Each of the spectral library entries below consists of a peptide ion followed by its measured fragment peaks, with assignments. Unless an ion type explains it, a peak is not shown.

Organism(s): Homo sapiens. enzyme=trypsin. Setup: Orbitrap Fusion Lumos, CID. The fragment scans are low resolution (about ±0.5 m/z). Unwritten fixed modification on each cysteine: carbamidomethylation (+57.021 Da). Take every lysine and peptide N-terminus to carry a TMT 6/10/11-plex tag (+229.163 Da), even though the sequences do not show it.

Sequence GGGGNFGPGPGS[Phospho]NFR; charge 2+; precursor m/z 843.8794
<pre>
436.2 , 14 y3
572.2 , 47 b5
642.2 , 10 y5-H2O
659.2 , 23 y6-H3PO4
691.2 , 34 a6
719.3 , 67 b6
757.3 , 14 y6
759.4 , 10 b7-NH3
776.3 , 100 b7
777.3 , 30 b7 13C
813.3 , 36 y8-H3PO4
835.0 , 98 precursor-H2O^2
870.3 , 41 y9-H3PO4
911.4 , 20 y8
930.4 , 49 b9
1017.4 , 21 y10-H3PO4
1084.5 , 12 b11
1153.4 , 23 b12-H3PO4
1414.6 , 9 b14-H3PO4
</pre>
Certainty: 0.99

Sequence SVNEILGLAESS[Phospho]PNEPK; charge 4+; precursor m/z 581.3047
<pre>
237.3 , 18 y2^2
376.3 , 8 y1
386.8 , 24 b5^2
407.2 , 8 y5^2
441.9 , 11 y6-H3PO4^2
471.9 , 58 b7^2
473.4 , 68 y2
474.4 , 11 y2 13C
485.4 , 7 y7-H3PO4^2
490.9 , 38 y6^2
528.5 , 100 b8^2
534.4 , 33 y7^2
564.0 , 95 b9^2
598.9 , 46 y8^2
628.6 , 29 b10^2
634.5 , 99 y9^2
659.2 , 19 b4
660.3 , 5 b4 13C
670.5 , 6 y11-H3PO4^2
672.1 , 54 b11^2
690.9 , 19 y10^2
706.1 , 10 b12-H3PO4^2
719.5 , 97 y11^2
772.3 , 26 b5
773.4 , 9 b5 13C
776.1 , 25 y12^2
885.5 , 5 b6
925.7 , 14 b15^2
942.4 , 19 b7
943.5 , 8 b7 13C
1055.5 , 5 b8
</pre>
Certainty: 0.95

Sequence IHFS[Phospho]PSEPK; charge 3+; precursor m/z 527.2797
<pre>
237.3 , 10 y2^2
314.2 , 5 b3^2
343.4 , 3 b1
348.8 , 17 b4-H3PO4^2
376.3 , 10 y1
384.8 , 4 y5-H2O^2
393.8 , 24 y5^2
397.6 , 20 b5-H3PO4^2 or b4^2
428.4 , 3 y6-H3PO4^2
440.9 , 9 b6-H3PO4^2
473.3 , 100 y2
474.2 , 14 y2 13C
502.0 , 8 y7-H3PO4^2
505.4 , 30 b7-H3PO4^2
545.3 , 57 b7-H2O^2
550.8 , 2 y7^2
602.4 , 10 y3
627.3 , 6 b3
689.5 , 7 y4
696.3 , 22 b4-H3PO4
697.3 , 4 b4-H3PO4 13C
786.5 , 7 y5
</pre>
Certainty: 0.99